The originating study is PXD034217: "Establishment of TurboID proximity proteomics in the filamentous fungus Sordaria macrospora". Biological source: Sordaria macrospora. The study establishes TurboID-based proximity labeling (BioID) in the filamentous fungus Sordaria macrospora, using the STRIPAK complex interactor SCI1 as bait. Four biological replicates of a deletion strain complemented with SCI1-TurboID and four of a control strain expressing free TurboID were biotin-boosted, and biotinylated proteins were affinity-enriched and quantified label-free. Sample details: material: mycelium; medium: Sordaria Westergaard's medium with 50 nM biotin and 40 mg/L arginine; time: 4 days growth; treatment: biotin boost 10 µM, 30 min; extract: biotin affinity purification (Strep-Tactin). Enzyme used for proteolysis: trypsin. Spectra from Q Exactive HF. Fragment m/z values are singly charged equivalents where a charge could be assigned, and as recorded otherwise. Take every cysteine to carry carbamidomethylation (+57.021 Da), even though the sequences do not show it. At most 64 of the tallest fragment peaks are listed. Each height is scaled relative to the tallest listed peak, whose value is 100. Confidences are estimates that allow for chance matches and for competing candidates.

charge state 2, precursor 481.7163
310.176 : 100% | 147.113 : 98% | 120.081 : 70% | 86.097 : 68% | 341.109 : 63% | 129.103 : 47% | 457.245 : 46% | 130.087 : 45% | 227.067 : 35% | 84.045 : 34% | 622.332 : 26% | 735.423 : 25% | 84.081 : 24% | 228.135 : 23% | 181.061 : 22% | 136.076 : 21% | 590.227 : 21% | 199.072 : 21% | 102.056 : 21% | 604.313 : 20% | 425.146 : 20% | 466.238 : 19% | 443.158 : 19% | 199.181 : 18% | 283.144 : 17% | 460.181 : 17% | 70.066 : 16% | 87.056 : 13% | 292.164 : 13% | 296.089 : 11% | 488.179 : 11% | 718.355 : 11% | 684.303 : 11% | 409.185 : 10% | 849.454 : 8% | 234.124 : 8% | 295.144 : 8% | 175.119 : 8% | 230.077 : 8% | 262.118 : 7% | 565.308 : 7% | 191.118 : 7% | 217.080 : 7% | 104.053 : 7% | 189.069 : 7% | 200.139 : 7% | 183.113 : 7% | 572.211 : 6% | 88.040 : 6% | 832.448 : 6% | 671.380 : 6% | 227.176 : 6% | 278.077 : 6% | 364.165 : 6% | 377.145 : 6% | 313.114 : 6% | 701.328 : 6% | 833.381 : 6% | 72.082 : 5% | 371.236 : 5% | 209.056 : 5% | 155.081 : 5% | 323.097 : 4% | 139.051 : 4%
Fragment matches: 147.113 (y1), 310.176 (y2), 457.245 (y3), 604.313 (y4), 718.355 (y5), 833.381 (y6), 129.103 (y1-H2O), 130.087 (y1-NH3), 292.164 (y2-H2O), 701.328 (y5-NH3), 227.067 (b2-H2O), 341.109 (b3-H2O), 488.179 (b4-H2O), 102.056 (a1), 217.080 (a2), 230.077 (int DN), 234.124 (int NF-CO), 262.118 (int NF), 295.144 (int FF), 377.145 (int DNF), 409.185 (int NFF), 84.045 (immonium E-H2O), 84.081 (immonium K-NH3), 87.056 (immonium N), 88.040 (immonium D), 120.081 (immonium F), 136.076 (immonium Y)
Best candidate: EDNFFYK
P(correct): 99%
Molecular formula: C46H59N9O14; Share of listed intensity explained: 61%; From protein: Biotin carboxylase (SMACR_09567, A0A8S8ZG96); Protein's organism: Sordaria macrospora; Precursor neutral mass: 961.418 Da